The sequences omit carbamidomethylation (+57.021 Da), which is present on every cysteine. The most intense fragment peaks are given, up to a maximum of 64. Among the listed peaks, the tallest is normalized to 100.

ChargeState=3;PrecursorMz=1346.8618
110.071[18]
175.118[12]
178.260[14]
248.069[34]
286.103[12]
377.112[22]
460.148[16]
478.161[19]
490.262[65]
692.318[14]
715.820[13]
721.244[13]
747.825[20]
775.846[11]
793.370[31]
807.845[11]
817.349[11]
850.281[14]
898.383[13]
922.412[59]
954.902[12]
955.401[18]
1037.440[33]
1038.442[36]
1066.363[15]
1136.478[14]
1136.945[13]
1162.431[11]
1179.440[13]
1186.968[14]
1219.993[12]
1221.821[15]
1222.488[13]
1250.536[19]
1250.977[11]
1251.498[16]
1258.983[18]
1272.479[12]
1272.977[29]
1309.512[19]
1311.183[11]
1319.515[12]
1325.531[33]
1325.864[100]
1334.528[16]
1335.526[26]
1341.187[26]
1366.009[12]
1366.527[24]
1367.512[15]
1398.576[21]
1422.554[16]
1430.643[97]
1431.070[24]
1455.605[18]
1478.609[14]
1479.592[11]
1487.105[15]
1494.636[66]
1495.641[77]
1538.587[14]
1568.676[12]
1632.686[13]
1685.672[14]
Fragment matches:
| m/z | ion |
|---|---|
| 110.071 | immonium H |
| 175.118 | y(1) |
| 248.069 | b(2) |
| 377.112 | b(3) |
| 460.148 | b(4)-H2O |
| 478.161 | b(4) |
| 490.262 | y(4) |
| 692.318 | y(6) |
| 715.820 | y(13)-CH4SO 2+ |
| 721.244 | b(6) |
| 747.825 | y(13) 2+ |
| 793.370 | y(7) |
| 807.845 | y(14)-NH3 2+ |
| 850.281 | b(7) |
| 922.412 | y(8) |
| 954.902 | y(16) 2+ |
| 955.401 | y(16) 2+ 13C |
| 1037.440 | y(9) |
| 1038.442 | y(9) 13C |
| 1066.363 | b(9) |
| 1162.431 | b(10)-NH3 |
| 1179.440 | b(10) |
| 1250.536 | y(11) |
| 1250.977 | y(21) 2+ |
| 1272.479 | b(21) 2+ |
| 1272.977 | b(21) 2+ 13C |
| 1366.009 | y(23) 2+ |
| 1422.554 | b(12) |
| 1430.643 | y(13)-CH4SO |
| 1494.636 | y(13) |
| 1495.641 | y(13) 13C |
Ranking:
  SCETQDESEIKDDETSCDNYHPM[+15.9949]NVDETSDEVSR via the M+1 peak (confidence 70%)
  SCETQDESEIKDDETSCDN[+0.9840]YHPM[+15.9949]NVDETSDEVSR (confidence 10%)
The extra dalton could be deamidation or an isotope peak.

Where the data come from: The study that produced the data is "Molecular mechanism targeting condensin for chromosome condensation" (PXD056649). The sample was sourced from Saccharomyces cerevisiae. Sample conditions: material: recombinant full-length Sgo1 with condensin holo-complex; treatment: BS3 crosslinking; extract: gel band, GluC then trypsin digest. Digest: trypsin. Source instrument: Orbitrap Fusion Lumos.